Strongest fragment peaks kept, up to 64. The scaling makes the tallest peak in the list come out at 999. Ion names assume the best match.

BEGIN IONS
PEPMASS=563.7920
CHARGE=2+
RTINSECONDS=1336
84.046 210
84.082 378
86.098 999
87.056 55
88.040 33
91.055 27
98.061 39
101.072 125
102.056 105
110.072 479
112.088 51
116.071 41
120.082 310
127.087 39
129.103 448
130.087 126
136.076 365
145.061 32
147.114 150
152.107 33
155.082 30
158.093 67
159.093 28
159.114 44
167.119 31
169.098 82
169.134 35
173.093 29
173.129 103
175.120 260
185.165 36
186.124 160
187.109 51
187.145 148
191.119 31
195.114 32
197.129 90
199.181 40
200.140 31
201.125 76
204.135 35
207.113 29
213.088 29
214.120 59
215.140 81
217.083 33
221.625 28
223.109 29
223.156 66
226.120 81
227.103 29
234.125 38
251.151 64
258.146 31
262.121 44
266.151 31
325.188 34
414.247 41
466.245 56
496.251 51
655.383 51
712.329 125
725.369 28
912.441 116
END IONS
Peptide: no reliable match

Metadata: Biological source: Homo sapiens. Recorded for this sample: strain: HEK293T; material: mitochondrial lysate pull-down; treatment: bait: TRAP1 wild type. Cleaved with trypsin. Peptides were fragmented with HCD and the spectra were recorded on Q Exactive.